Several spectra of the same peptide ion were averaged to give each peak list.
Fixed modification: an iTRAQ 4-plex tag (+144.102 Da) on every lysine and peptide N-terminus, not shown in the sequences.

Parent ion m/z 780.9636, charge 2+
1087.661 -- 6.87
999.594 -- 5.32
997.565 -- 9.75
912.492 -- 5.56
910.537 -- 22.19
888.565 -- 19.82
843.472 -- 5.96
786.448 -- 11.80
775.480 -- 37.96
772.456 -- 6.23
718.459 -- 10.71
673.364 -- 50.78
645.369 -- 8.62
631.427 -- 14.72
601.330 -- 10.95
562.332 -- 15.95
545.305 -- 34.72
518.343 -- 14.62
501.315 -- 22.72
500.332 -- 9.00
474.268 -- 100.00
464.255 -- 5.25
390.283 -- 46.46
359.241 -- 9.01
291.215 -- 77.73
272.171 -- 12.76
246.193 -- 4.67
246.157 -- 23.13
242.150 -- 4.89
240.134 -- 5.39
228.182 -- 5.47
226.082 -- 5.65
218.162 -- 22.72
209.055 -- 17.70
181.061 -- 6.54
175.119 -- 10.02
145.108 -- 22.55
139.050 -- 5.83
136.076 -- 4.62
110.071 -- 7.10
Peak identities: 291.215 y1, 390.283 y2, 518.343 y3, 631.427 y4, 718.459 y5, 775.480 y6, 888.565 y7, 1087.661 y9, 246.157 b1, 359.241 b2, 474.268 b3, 545.305 b4, 673.364 b5, 786.448 b6, 843.472 b7, 500.332 y3-H2O, 501.315 y3-NH3, 999.594 y8-NH3, 912.492 b8-H2O, 218.162 a1, 645.369 a5, 772.456 parent-NH3 2+, 242.150 int(QL), 145.108 tag ion
Candidate: TLDAQLGSLQVK 99%
Chemical formula: C63[13C]6H121N17[15N]2O21 | Calculated mass: 1559.9126 Da | Intensity explained: 79%

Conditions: The sample is from Plasmodium falciparum. Fragmentation type: HCD.